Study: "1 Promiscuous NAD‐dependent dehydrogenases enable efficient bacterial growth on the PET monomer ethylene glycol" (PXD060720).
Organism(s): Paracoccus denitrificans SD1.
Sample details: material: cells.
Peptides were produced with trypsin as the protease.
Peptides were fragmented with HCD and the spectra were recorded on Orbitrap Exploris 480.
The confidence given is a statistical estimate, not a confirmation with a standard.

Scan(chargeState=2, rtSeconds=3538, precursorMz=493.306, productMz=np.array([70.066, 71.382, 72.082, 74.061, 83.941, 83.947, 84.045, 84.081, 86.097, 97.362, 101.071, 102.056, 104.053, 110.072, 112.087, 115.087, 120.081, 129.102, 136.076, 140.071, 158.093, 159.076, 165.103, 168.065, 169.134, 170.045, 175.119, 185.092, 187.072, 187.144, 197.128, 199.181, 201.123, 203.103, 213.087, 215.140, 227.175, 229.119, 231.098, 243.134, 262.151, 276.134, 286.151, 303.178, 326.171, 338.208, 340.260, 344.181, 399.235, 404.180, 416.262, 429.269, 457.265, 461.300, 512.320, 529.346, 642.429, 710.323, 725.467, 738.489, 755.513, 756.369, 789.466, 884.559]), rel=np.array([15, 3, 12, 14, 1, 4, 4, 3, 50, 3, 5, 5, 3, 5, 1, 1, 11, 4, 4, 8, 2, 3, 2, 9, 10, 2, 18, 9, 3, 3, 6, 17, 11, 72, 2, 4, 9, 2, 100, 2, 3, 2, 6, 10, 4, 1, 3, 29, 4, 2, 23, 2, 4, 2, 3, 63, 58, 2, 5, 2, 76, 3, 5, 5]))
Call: TELILLQR
Posterior probability: 0.99
Runners-up: -
PTMs: none
Cleavages seen: 7 of 7
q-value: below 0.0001
Species: Paracoccus denitrificans
Observed mass: 984.597 Da
Peaks accounted for: {"74.061": "a1", "84.045": "E-H2O immonium", "86.097": "L/I immonium", "101.071": "Q immonium", "102.056": "E immonium", "112.087": "R-NH3 immonium", "158.093": "y1-NH3", "175.119": "y1", "199.181": "internal-LI-CO", "203.103": "a2", "213.087": "b2-H2O", "215.140": "internal-EL-CO", "227.175": "internal-LI", "231.098": "b2", "243.134": "internal-EL", "286.151": "y2-NH3", "303.178": "y2", "326.171": "b3-H2O", "340.260": "internal-LIL", "344.181": "b3", "399.235": "y3-NH3", "416.262": "y3", "429.269": "a4", "457.265": "b4", "512.320": "y4-NH3", "529.346": "y4", "642.429": "y5", "738.489": "y6-NH3", "755.513": "y6", "884.559": "y7"}